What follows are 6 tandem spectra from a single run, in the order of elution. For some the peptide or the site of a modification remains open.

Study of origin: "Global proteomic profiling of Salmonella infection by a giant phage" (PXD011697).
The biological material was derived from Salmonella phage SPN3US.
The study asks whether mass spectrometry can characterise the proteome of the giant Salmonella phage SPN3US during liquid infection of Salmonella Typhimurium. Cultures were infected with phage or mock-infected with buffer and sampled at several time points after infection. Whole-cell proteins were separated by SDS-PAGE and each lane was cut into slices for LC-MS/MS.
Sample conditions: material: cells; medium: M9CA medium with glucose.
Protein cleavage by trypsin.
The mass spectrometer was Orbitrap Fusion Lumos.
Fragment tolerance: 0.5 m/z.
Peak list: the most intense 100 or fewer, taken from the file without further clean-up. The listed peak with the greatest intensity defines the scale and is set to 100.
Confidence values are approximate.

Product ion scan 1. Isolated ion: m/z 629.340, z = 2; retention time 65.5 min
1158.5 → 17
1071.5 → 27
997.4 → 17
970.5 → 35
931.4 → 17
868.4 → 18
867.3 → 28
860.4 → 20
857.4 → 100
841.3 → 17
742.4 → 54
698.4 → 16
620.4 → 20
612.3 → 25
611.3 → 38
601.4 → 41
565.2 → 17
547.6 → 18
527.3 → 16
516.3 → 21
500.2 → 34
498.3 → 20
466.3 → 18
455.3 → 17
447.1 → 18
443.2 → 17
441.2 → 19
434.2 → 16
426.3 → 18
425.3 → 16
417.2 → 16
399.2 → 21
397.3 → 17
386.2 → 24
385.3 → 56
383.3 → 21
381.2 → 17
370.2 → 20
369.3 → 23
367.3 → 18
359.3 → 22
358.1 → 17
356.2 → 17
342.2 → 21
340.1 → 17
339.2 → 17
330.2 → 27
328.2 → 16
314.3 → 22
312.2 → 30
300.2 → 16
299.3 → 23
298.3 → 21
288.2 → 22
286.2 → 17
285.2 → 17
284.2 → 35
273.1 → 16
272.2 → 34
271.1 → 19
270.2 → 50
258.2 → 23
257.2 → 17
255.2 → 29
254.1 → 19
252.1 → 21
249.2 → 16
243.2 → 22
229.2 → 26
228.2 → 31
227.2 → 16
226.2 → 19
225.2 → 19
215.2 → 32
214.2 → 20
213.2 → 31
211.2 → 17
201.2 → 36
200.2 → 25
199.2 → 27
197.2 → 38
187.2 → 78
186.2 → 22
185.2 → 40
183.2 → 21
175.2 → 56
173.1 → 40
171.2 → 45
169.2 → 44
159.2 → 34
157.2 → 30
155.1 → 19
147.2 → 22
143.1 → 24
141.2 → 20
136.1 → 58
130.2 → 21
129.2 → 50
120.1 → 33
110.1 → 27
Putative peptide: VSTLDLEN(+0.98)LPR, high
Neutral mass: 1256.665 Da
Annotation:
mz,ion
157.2,y1-H2O
159.2,a2
169.2,b2-H2O
175.2,y1
187.2,b2
254.1,y2-H2O
255.2,y2-NH3
270.2,b3-H2O
272.2,y2
288.2,b3
383.3,b4-H2O
385.3,y3
498.3,b5-H2O
500.2,y4
516.3,b5
620.4,p-H2O++
742.4,y6
857.4,y7
970.5,y8
1071.5,y9
1158.5,y10

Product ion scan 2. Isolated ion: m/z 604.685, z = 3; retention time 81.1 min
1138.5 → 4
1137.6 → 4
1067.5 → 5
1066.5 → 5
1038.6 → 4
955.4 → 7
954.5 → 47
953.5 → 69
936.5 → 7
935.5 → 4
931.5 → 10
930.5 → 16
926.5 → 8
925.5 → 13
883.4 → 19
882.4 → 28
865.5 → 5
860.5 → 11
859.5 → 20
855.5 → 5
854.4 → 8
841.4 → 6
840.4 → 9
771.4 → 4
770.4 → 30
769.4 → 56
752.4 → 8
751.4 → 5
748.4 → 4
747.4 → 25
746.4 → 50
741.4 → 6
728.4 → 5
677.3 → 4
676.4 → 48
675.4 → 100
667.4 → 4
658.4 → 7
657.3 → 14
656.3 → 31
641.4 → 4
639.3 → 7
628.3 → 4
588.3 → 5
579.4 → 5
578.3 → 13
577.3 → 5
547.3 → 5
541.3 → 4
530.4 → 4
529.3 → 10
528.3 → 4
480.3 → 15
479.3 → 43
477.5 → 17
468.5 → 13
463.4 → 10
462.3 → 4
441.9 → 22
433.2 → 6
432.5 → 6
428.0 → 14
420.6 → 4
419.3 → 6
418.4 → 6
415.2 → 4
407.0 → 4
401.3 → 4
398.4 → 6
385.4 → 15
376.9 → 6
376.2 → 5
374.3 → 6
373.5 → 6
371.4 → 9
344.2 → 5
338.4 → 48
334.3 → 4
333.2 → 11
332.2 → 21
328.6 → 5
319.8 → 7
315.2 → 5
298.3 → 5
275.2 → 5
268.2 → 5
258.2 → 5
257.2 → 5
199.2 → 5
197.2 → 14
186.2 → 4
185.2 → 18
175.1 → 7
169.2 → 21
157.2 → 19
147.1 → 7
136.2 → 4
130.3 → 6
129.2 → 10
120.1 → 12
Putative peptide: QLREELLAIAPVFGQK, very high
Neutral mass: 1811.033 Da
Annotation:
mz,ion
120.1,immonium F
147.1,y1
257.2,y2-H2O
275.2,y2
332.2,y3
338.4,y6++
385.4,b6++
441.9,b7++
468.5,b8-H2O++
477.5,b8++
479.3,y4
480.3,y4 M+1
578.3,y5
579.4,y5 M+1
639.3,b5-NH3
656.3,b5
667.4,b12++
675.4,y6
676.4,y6 M+1
746.4,y7
747.4,y7 M+1
751.4,b6-H2O
752.4,b6-NH3
769.4,b6
770.4,b6 M+1
859.5,y8
860.5,y8 M+1
865.5,b7-NH3
882.4,b7
883.4,b7 M+1
930.5,y9
931.5,y9 M+1
935.5,b8-H2O
953.5,b8
954.5,b8 M+1

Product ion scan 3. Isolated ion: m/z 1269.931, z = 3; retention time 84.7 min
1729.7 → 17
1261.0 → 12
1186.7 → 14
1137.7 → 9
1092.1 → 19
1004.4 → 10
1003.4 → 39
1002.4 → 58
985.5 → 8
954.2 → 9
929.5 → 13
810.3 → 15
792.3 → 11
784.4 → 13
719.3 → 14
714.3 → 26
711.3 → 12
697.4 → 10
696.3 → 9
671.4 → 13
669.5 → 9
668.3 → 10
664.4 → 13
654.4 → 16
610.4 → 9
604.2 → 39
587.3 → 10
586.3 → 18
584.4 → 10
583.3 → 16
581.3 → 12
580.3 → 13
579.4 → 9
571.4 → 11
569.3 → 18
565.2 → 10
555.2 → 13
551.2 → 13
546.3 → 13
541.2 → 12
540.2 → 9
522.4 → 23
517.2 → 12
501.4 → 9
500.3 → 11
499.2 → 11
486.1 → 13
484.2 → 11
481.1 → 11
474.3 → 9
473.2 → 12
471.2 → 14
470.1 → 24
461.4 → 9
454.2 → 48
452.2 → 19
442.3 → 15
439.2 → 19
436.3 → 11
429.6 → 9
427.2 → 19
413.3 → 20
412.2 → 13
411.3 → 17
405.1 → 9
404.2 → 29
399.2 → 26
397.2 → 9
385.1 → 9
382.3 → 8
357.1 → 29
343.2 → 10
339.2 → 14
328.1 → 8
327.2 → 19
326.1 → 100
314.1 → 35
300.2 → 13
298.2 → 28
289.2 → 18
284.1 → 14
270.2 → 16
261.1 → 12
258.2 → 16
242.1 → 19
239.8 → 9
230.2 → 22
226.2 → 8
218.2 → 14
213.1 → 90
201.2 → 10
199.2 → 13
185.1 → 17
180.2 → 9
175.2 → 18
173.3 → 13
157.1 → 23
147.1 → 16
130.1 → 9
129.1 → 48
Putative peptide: GVTPDIIM(+15.99)PTGNEETETGEKFEDNALPWDSIDAAK selected as M+1, high
Neutral mass: 3806.771 Da (M+1 peak)
Annotation:
mz,ion
129.1,a2 or y1-H2O
147.1,y1
157.1,b2
218.2,y2
230.2,a3
258.2,b3
289.2,y3
404.2,y4
405.1,y4 M+1
452.2,b5-H2O
470.1,b5
499.2,y5-H2O
517.2,y5
565.2,b6-H2O
583.3,b6
586.3,y6-H2O
604.2,y6
696.3,b7
719.3,y7
985.5,b19-H2O++ or y9-NH3
1002.4,y9
1186.7,y11

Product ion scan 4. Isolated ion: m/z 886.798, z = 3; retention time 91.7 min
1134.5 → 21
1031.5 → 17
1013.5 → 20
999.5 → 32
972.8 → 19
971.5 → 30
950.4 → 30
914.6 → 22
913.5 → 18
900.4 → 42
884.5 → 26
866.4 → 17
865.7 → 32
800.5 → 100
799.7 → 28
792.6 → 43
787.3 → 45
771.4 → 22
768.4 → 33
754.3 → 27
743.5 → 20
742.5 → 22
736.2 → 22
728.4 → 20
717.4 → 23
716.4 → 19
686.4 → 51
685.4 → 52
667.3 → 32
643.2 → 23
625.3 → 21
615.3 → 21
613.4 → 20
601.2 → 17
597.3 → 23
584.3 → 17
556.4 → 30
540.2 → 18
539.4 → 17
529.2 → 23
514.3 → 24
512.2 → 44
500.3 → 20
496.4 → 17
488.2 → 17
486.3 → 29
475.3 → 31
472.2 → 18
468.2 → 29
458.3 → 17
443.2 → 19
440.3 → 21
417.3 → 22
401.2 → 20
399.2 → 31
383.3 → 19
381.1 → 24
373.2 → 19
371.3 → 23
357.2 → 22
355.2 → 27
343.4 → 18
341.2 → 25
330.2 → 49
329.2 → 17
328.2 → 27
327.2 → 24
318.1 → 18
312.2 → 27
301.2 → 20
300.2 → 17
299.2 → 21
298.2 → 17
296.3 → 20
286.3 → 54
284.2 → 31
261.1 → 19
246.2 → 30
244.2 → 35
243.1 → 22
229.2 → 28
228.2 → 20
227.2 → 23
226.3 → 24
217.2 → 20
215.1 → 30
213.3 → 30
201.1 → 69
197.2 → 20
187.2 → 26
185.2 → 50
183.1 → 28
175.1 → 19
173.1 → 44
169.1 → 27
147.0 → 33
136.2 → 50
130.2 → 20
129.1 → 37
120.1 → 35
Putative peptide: LSLGDLDTLMPQDM(+15.99)IN(+0.98)AKPISAAVK, low; LSLGDLDTLM(+15.99)PQDMIN(+0.98)AKPISAAVK, low
Positional isomers that this scan does not fully resolve.
Neutral mass: 2657.372 Da
Annotation for the leading candidate:
mz,ion
129.1,y1-H2O
147.0,y1
173.1,a2
201.1,b2
246.2,y2
286.3,a3
299.2,y3-H2O
468.2,b5-H2O
475.3,y5
486.3,b5
685.4,y7
800.5,y15++
865.7,y16++
884.5,y9
999.5,y10
1031.5,a10

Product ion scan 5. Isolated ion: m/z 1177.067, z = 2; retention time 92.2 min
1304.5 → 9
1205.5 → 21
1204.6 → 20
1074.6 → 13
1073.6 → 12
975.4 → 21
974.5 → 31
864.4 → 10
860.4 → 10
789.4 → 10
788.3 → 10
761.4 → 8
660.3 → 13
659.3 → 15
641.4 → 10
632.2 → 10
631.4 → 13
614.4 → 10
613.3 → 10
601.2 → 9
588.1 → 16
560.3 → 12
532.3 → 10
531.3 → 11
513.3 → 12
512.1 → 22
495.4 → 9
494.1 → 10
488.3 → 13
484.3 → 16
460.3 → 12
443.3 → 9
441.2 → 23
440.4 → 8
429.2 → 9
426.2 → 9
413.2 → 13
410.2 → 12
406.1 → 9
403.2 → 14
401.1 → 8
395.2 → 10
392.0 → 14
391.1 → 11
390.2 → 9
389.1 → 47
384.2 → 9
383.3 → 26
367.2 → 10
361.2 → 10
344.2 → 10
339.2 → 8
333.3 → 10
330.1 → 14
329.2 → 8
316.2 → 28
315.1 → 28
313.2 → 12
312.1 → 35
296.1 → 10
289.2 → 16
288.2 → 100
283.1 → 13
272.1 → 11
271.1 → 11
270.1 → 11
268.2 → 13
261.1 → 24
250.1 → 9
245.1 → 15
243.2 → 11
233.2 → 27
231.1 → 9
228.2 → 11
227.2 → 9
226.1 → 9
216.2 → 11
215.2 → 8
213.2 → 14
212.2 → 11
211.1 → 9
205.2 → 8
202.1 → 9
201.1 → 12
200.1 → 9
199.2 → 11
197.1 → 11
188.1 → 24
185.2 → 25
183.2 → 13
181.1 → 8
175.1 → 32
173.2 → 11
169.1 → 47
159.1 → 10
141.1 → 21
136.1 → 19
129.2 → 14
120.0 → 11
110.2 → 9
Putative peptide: APVDEFFENVMVNAEEKDIR selected as M+1, very high
Neutral mass: 2352.119 Da (M+1 peak)
Annotation:
mz,ion
120.0,immonium F
141.1,a2
169.1,b2
175.1,y1
250.1,b3-H2O
268.2,b3
288.2,y2
383.3,b4
384.2,b4 M+1
403.2,y3
484.3,a5
512.1,b5
531.3,y4
641.4,b6-H2O
659.3,b6
788.3,b7-H2O
789.4,y6
860.4,y7
974.5,y8
975.4,y8 M+1
1073.6,y9
1204.6,y10

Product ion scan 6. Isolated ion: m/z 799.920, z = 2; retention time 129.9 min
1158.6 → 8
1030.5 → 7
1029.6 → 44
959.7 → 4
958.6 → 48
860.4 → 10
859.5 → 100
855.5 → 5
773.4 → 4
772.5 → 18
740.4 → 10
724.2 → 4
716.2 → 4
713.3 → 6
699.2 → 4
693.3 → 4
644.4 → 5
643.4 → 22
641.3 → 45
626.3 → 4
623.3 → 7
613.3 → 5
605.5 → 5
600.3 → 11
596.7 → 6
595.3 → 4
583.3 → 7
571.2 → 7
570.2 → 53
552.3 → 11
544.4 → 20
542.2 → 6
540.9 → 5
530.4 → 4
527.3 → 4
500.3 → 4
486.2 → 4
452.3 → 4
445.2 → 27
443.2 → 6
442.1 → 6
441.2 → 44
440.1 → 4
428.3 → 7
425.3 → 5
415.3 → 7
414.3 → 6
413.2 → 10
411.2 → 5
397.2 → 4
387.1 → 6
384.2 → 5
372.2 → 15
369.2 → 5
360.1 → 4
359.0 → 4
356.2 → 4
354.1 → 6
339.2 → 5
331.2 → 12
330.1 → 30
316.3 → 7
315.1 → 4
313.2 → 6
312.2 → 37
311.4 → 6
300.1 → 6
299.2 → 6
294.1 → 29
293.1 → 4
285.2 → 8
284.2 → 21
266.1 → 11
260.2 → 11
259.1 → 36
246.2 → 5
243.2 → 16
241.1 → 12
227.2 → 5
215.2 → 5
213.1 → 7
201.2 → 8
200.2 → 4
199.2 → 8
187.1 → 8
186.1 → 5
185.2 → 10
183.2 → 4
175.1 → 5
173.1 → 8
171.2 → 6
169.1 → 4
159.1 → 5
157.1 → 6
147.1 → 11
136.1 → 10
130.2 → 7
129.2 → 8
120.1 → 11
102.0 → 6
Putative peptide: ES(-18.01)IEEAVSEVVNALK, low; E(-18.01)SIEEAVSEVVNALK, very low; ESIE(-18.01)EAVSEVVNALK, very low; ESIEE(-18.01)AVSEVVNALK, very low
Positional isomers that this scan does not fully resolve.
Neutral mass: 1597.825 Da
Annotation for the leading candidate:
mz,ion
102.0,a1
129.2,y1-H2O
147.1,y1
171.2,a2
199.2,b2
243.2,y2-NH3
260.2,y2
284.2,a3
294.1,b3-H2O
312.2,b3
331.2,y3
413.2,a4
428.3,y4-NH3
441.2,b4
442.1,b4 M+1
445.2,y4
527.3,y5-NH3
542.2,a5
544.4,y5
552.3,b5-H2O
570.2,b5
571.2,b5 M+1
613.3,a6
623.3,b6-H2O
641.3,b6
643.4,y6
740.4,b7
772.5,y7
773.4,y7 M+1
859.5,y8
860.4,y8 M+1
958.6,y9
959.7,y9 M+1
1029.6,y10
1030.5,y10 M+1
1158.6,y11